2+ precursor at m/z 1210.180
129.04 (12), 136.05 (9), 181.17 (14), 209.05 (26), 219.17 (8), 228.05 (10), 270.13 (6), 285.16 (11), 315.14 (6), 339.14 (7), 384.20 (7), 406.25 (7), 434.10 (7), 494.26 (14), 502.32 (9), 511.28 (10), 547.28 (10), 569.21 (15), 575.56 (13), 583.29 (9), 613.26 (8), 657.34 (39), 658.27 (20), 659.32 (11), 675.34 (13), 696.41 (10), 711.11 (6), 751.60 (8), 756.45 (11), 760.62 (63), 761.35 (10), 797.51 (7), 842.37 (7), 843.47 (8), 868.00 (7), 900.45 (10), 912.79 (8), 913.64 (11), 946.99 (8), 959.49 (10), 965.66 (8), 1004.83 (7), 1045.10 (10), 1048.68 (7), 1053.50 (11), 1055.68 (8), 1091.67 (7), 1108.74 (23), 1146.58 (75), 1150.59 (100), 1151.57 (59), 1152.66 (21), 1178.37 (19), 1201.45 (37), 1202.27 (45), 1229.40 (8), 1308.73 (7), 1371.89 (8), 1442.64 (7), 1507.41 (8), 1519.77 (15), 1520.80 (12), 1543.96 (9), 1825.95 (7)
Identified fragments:
583.29  y(5)
696.41  y(6) +L
797.51  y(7) +T
711.11  y(12)(2+)
1519.77  y(13) +V
760.62  y(13)(2+)
219.17  b(2) +AF
900.45  b(9)
1108.74  b(20)(2+)
129.04  y(1)-H2O
1150.59  y(10)-NH3
751.60  y(13)-H2O(2+)
1201.45  prec-H2O(2+)
1151.57  y(10)-NH3 13C
1520.80  y(13) 13C
Interpretation: AFLPGSLVDVRPVRDTLHLEGK [90%]
Chemical formula: C109H179N31O31; Calculated mass: 2418.3383 Da; Cleavages seen: 7 of 21; Stretches of unproven order: A1-F2, L3-D9, R11-D15, H18-E20, G21-K22

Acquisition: Digestion of the proteins employed trypsin. Measured on Orbitrap Fusion (HCD). Fragment masses are of low resolution, good to about 0.5 m/z.